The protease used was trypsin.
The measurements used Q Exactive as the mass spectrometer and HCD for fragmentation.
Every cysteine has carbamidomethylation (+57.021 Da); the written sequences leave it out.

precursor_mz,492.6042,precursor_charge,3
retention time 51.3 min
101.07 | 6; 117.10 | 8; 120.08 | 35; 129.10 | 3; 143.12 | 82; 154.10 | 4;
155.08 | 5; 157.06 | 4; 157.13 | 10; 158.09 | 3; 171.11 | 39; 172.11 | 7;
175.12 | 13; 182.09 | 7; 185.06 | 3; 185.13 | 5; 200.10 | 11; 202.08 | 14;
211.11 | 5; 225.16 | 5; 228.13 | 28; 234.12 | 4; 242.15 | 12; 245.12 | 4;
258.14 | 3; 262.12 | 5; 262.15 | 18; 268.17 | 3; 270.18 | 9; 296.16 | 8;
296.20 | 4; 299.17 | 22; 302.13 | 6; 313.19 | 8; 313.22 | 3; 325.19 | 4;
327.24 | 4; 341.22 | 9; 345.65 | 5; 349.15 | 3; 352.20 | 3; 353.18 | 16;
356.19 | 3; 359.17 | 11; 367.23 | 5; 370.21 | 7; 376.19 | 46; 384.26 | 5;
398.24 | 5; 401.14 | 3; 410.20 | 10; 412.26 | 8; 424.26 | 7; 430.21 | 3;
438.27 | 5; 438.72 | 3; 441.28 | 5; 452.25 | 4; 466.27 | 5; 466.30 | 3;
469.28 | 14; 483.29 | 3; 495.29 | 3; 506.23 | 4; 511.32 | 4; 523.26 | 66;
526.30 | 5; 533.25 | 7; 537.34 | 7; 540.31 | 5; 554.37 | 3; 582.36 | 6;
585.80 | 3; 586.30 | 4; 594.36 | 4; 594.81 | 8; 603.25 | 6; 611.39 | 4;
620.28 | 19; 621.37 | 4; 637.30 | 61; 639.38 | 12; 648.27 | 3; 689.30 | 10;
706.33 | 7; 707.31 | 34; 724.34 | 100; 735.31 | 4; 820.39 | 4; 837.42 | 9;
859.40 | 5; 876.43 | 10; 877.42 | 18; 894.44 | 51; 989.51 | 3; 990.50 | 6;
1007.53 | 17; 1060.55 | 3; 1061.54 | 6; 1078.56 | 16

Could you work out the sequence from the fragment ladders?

The precursor is at m/z 492.6042, its charge is 3+, and its neutral mass is 1474.791 Da.

The y series is read from the C-terminus and starts from water plus a proton (19.018):
y1 175.12: +156.10 = R
y2 262.15: +87.03 = S
y3 376.19: +114.04 = N
y4 523.26: +147.07 = F
y5 637.30: +114.04 = N
y6 724.34: +87.04 = S
y7 837.42: +113.08 = L/I
y8 894.44: +57.02 = G
y9 1007.53: +113.09 = L/I
y10 1078.56: +71.03 = A
Between the last y ion and the whole peptide (MH+): 397.24 = an open gap

b series from the N-terminal end, starting value H+ (1.007):
b2 171.11: +170.10 = possibly A + V, or G + L/I (order not shown)
b3 270.18: +99.07 = V
b4 398.24: +128.06 = Q
b5 469.28: +71.04 = A
b6 582.36: +113.08 = L/I
b7 639.38: +57.02 = G

Combined: <170.10>VQALGLSNFNSR. These steps give only the mass of each gap. Mass does not tell L from I, so L stands for either.

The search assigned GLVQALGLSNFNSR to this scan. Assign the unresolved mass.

Gap 170.10 -> GL (170.106)
Its calculated mass is 1474.789 Da, and the precursor gives 1474.791.

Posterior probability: 0.99
Peaks accounted for: {"immonium Q": 101.07, "immonium F": 120.08, "a2": 143.12, "int AL-CO": 157.13, "y1-NH3": 158.09, "b2": 171.11, "int QA-CO": 172.11, "y1": 175.12, "int AL": 185.13, "int QA": 200.10, "int SN": 202.08, "int VQ": 228.13, "int NF-CO": 234.12, "int ALG": 242.15, "y2-NH3": 245.12, "int GLS": 258.14, "int NF": 262.12, "y2": 262.15, "b3": 270.18, "int VQA": 299.17, "int QAL": 313.19, "int LVQ": 341.22, "int SNF": 349.15, "y3-NH3": 359.17, "int QALG": 370.21, "y3": 376.19, "b4": 398.24, "int LVQA": 412.26, "y8-H2O²⁺": 438.72, "a5": 441.28, "b5-NH3": 452.25, "b5": 469.28, "y4-NH3": 506.23, "y4": 523.26, "a6": 554.37, "b6": 582.36, "y11-H2O²⁺": 594.81, "a7": 611.39, "y5-NH3": 620.28, "b7-H2O": 621.37, "y5": 637.30, "b7": 639.38, "y6-H2O": 706.33, "y6-NH3": 707.31, "y6": 724.34, "y7-NH3": 820.39, "y7": 837.42, "y8-H2O": 876.43, "y8-NH3": 877.42, "y8": 894.44, "y9-H2O": 989.51, "y9-NH3": 990.50, "y9": 1007.53, "y10-H2O": 1060.55, "y10-NH3": 1061.54, "y10": 1078.56}